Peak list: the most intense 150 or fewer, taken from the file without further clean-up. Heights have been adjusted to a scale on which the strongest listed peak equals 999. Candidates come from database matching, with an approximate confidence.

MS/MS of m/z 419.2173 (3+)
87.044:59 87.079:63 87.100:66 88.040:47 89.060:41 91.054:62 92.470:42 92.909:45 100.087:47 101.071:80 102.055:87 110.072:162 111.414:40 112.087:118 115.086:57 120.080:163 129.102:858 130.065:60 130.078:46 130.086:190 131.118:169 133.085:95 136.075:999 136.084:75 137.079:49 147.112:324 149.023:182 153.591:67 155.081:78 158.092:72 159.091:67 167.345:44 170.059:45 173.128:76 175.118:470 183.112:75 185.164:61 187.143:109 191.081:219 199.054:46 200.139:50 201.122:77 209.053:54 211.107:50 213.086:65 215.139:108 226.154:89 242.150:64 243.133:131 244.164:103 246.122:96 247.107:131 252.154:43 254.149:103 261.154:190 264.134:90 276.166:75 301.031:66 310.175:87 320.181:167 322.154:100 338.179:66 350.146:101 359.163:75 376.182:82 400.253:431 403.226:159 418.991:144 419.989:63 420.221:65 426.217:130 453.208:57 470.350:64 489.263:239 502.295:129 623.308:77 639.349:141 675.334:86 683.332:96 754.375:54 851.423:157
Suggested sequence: IQYPDHVLDR (confidence 99%)
Elemental formula: C56H86N16O17
Precursor error: -4.5 ppm
Explained intensity: 31%
Cleavages seen: 7 of 9
Source protein: Radical SAM protein (NITMOv2_0728, A0A0K2G8I2)
Measured neutral mass: 1254.630 Da
What each peak is: 88.040 is immonium D, 101.071 is immonium Q, 110.072 is immonium H, 112.087 is immonium R-NH3, 136.075 is immonium Y, 137.079 is immonium Y M+1, 158.092 is y1-NH3, 175.118 is y1, 242.150 is b2, 243.133 is y4-NH3++, 320.181 is y5++, 403.226 is y3, 426.217 is y7++, 502.295 is y4, 639.349 is y5, 754.375 is y6, 851.423 is y7

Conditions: The material is from Nitrospira moscoviensis. Recorded for this sample: run type: fraction series; strain: M-1; genome: NZ_CP011801.1; material: cells; medium: NOB mineral salts medium with nitrite; setting: membrane bioreactor, steady state; extract: soluble protein fraction, high pH reversed-phase fractionated; fraction: high pH fraction 3. Cleavage enzyme: trypsin. Acquisition was done on Q Exactive.